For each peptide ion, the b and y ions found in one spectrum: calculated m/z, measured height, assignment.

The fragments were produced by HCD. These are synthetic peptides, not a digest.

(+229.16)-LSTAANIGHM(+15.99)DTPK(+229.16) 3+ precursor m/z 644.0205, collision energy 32
343.254 (9) (b1)
376.276 (21) (y1)
418.723 (1) (y5^2)
430.286 (4) (b2)
473.328 (100) (y2)
487.252 (29) (y6^2)
515.763 (13) (y7^2)
531.334 (8) (b3)
547.811 (46) (b9^2)
572.305 (5) (y8^2)
574.376 (50) (y3)
602.371 (20) (b4)
621.329 (16) (b10^2)
629.327 (4) (y9^2)
673.408 (30) (b5)
678.843 (14) (b11^2)
689.403 (52) (y4)
729.366 (7) (b12^2)
787.451 (75) (b6)
794.404 (3) (y13^2)
836.439 (25) (y5)
900.535 (33) (b7)
957.557 (73) (b8)
973.497 (3) (y6)
1030.519 (5) (y7)
1094.616 (2) (b9)

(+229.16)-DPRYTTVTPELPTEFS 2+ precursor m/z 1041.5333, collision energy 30
253.118 (4) (y2)
345.197 (100) (b1)
382.161 (2) (y3)
580.261 (33) (y5)
582.317 (5) (b8^2)
693.345 (5) (y6)
695.364 (30) (b10^2)
751.906 (36) (b11^2)
800.433 (6) (b12^2)
850.956 (9) (b13^2)
915.478 (34) (b14^2)
919.441 (7) (y8)
989.012 (13) (b15^2)
1020.488 (2) (y9)
1062.578 (5) (b7)
1163.626 (8) (b8)
1389.721 (7) (b10)
1502.805 (10) (b11)
1737.869 (15) (y15)

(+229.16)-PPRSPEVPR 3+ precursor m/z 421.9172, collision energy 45
175.119 (100) (y1)
272.172 (48) (y2)
290.692 (24) (b3^2)
299.171 (4) (y5^2)
327.223 (13) (b1)
334.208 (7) (b4^2)
371.240 (36) (y3)
447.256 (23) (b6^2)
469.264 (6) (y8^2)
500.283 (26) (y4)
597.336 (29) (y5)
684.367 (17) (y6)
893.504 (3) (b6)

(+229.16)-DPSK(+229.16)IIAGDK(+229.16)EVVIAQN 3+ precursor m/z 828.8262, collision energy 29
133.061 (16) (y1)
261.119 (30) (y2)
332.156 (16) (y3)
345.197 (100) (b1)
443.774 (19) (b4^2)
445.241 (7) (y4)
500.316 (37) (b5^2)
544.309 (5) (y5)
556.858 (47) (b6^2)
592.376 (33) (b7^2)
620.887 (7) (b8^2)
678.400 (63) (b9^2)
857.029 (5) (b10^2)
886.540 (5) (b4)
921.551 (26) (b11^2)
971.085 (33) (b12^2)
999.624 (9) (b5)
1020.619 (51) (b13^2)
1070.641 (21) (y16^2)
1077.161 (33) (b14^2)
1112.680 (37) (b15^2)
1129.678 (7) (y8)
1176.709 (5) (b16^2)
1301.726 (2) (y10)
1355.793 (5) (b9)
1372.763 (5) (y11)

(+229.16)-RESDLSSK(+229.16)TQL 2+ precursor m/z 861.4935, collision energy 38
386.271 (22) (b1)
515.314 (6) (b2)
602.346 (5) (b3)
681.393 (13) (b8^2)
717.373 (100) (b4)
731.917 (17) (b9^2)
795.946 (29) (b10^2)
830.457 (8) (b5)
892.530 (16) (y6)
1004.521 (7) (b7)
1005.614 (38) (y7)
1120.641 (3) (y8)
1207.673 (6) (y9)
1336.716 (7) (y10)

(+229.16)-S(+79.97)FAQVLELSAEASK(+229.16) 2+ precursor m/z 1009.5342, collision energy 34
376.276 (100) (y1)
397.169 (64) (b1)
463.308 (77) (y2)
534.345 (94) (y3)
615.274 (29) (b3)
663.387 (65) (y4)
734.425 (59) (y5)
743.333 (56) (b4)
821.457 (95) (y6)
842.401 (48) (b5)
934.541 (69) (y7)
955.485 (21) (b6)
1063.583 (74) (y8)
1084.528 (25) (b7)
1176.667 (89) (y9)
1275.736 (33) (y10)
1403.794 (23) (y11)
1474.831 (18) (y12)
1621.900 (10) (y13)

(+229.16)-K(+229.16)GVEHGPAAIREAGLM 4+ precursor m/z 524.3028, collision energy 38
150.058 (44) (y1)
263.142 (4) (y2)
294.218 (3) (b1^2)
322.728 (5) (b2^2)
337.211 (20) (b5^3)
356.219 (12) (b6^3)
372.263 (15) (b3^2)
388.569 (5) (b7^3)
412.248 (9) (b8^3)
435.927 (8) (b9^3)
436.784 (100) (b4^2)
466.255 (4) (y9^2)
473.622 (1) (b10^3)
505.313 (41) (b5^2)
525.656 (7) (b11^3)
533.824 (52) (b6^2)
568.670 (7) (b12^3)
582.351 (2) (b7^2)
587.428 (2) (b1)
592.349 (11) (b13^3)
611.356 (77) (b14^3)
617.869 (6) (b8^2)
644.450 (2) (b2)
649.051 (8) (b15^3)
653.388 (9) (b9^2)
676.345 (6) (y6)
709.930 (4) (b10^2)
743.518 (2) (b3)
789.429 (7) (y7)
852.501 (3) (b12^2)
860.466 (15) (y8)
872.561 (7) (b4)
916.531 (6) (b14^2)
931.503 (15) (y9)
1028.556 (8) (y10)
1085.577 (4) (y11)

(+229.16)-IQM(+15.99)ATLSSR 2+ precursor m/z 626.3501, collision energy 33
175.119 (82) (y1)
262.151 (15) (y2)
343.254 (100) (b1)
349.183 (14) (y3)
462.267 (15) (y4)
471.313 (36) (b2)
563.315 (13) (y5)
618.348 (39) (b3)
634.352 (29) (y6)
689.385 (10) (b4)
790.433 (19) (b5)
903.517 (21) (b6)
909.446 (30) (y8)
990.549 (10) (b7)
1077.581 (10) (b8)

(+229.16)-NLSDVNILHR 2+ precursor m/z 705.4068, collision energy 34
175.119 (100) (y1)
312.178 (16) (y2)
344.213 (58) (b1)
425.262 (11) (y3)
457.297 (30) (b2)
538.346 (6) (y4)
544.329 (10) (b3)
618.351 (8) (b9^2)
652.389 (12) (y5)
659.356 (92) (b4)
751.457 (88) (y6)
758.425 (19) (b5)
866.484 (10) (y7)
872.468 (54) (b6)
953.516 (30) (y8)
985.552 (42) (b7)
1066.600 (22) (y9)
1098.636 (43) (b8)
1235.695 (23) (b9)

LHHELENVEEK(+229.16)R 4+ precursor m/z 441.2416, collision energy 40
175.119 (100) (y1)
251.150 (74) (b2)
259.130 (21) (b4^2)
266.692 (75) (y2^2)
331.213 (36) (y3^2)
380.193 (12) (b6^2)
388.209 (77) (b3)
395.735 (63) (y4^2)
445.269 (34) (y5^2)
502.290 (47) (y6^2)
517.252 (39) (b4)
566.812 (33) (y7^2)
623.354 (21) (y8^2)
687.875 (11) (y9^2)

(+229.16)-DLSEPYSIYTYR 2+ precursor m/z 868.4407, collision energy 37
175.119 (45) (y1)
338.182 (10) (y2)
345.197 (100) (b1)
439.230 (7) (y3)
458.281 (29) (b2)
545.313 (35) (b3)
602.293 (9) (y4)
674.356 (96) (b4)
715.377 (6) (y5)
771.409 (8) (b5)
802.409 (9) (y6)
934.472 (15) (b6)
965.473 (5) (y7)
1021.504 (29) (b7)
1062.526 (74) (y8)
1134.588 (12) (b8)
1191.568 (10) (y9)
1278.600 (24) (y10)
1297.651 (7) (b9)
1391.684 (38) (y11)
1398.699 (1) (b10)
1561.762 (7) (b11)